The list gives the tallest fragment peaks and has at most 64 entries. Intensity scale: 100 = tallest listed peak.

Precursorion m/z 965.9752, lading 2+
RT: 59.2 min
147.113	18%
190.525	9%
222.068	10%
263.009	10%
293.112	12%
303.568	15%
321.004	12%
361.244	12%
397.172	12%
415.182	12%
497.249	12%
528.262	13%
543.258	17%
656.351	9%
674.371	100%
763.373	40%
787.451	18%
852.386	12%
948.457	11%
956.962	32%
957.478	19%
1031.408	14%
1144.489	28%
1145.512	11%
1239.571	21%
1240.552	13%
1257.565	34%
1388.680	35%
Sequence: EYLHGDNSDIIPTDTIK
Confidence: confident, 99%
Share of listed intensity explained: 80%
Backbone bonds with an ion: 8 of 16
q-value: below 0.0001
Measured neutral mass: 1929.936 Da
Order taken from the database: E1-Y2, G5-D9, P12-D14, T15-I16
Fragment annotation:
147.113	18% y(1)
190.525	9% n/a
222.068	10% n/a
263.009	10% n/a
293.112	12% b(2)
303.568	15% n/a
321.004	12% n/a
361.244	12% y(3)
397.172	12% n/a
415.182	12% internal-PTDT
497.249	12% n/a
528.262	13% internal-PTDTI
543.258	17% b(4)
656.351	9% y(6)-H2O
674.371	100% y(6)
763.373	40% y(14)++
787.451	18% y(7)
852.386	12% n/a
948.457	11% n/a
956.962	32% p-H2O++
957.478	19% p-NH3++
1031.408	14% b(9)
1144.489	28% b(10)
1145.512	11% n/a
1239.571	21% b(11)-H2O
1240.552	13% b(11)-NH3
1257.565	34% b(11)
1388.680	35% y(13)

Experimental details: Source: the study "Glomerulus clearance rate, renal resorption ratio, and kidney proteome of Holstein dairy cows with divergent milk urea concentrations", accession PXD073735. Organism: Bos taurus. Enzyme used for proteolysis: trypsin. The mass spectrometer was Q Exactive HF.